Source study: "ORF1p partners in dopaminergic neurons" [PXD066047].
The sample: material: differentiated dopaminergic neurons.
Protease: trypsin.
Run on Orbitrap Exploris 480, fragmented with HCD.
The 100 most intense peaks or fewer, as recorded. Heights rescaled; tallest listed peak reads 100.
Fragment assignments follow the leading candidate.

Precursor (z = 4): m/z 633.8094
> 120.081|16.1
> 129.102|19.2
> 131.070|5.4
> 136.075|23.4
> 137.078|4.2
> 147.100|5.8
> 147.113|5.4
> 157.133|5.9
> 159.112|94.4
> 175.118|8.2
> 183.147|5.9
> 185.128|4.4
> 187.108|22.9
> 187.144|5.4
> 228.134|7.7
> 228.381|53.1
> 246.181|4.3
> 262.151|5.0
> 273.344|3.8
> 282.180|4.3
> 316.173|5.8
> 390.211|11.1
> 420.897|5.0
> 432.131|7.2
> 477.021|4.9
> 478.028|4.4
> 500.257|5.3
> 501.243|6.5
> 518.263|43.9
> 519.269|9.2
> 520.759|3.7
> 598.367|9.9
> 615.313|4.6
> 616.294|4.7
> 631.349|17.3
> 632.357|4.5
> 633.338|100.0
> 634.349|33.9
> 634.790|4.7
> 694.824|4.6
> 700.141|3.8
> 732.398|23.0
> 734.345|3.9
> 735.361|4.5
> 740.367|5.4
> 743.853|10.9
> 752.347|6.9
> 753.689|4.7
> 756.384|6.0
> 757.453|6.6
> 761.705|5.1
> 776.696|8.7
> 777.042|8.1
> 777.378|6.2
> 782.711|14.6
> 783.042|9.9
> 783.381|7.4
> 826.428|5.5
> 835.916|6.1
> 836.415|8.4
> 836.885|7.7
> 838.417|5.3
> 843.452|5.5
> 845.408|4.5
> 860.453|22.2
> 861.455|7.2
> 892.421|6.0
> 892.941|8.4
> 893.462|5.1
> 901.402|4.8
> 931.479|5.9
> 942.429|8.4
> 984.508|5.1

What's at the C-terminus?
R, that is, arginine.

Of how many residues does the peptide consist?
The peptide is 21 residues long.

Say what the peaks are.
imm. F 120.081; imm. Y 136.075; imm. Y iso1 137.078; a2 159.112; y1 175.118; b2 187.108; y2 262.151; y5(2+) 316.173; y3 390.211; int SDND 432.131; y4-H2O 500.257; y4-NH3 501.243; y4 518.263; y4 iso1 519.269; y5 631.349; y5 iso1 632.357; y6 732.398; y18(3+) 753.689; y19(3+) 782.711; y19(3+) iso1 783.042; y19(3+) iso2 783.381; b14(2+) 836.885; y7 860.453; y7 iso1 861.455; y14-NH3(2+) 892.941; y8 931.479; b16-H2O(2+) 942.429

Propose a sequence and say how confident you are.
SVSDNDIRKYEM(+15.99)FAQTLQQSR
Estimated probability: 99%

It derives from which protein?
Transitional endoplasmic reticulum ATPase (VCP, P55072, Homo sapiens), residues 746 to 766.

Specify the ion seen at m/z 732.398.
The peak at m/z 732.398 comes from y6, that is, the last 6 residues (TLQQSR), charge 1+.

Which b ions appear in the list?
b2 and b14.

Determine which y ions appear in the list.
y1, y2, y3, y4, y5, y6, y7, y8, y18 and y19.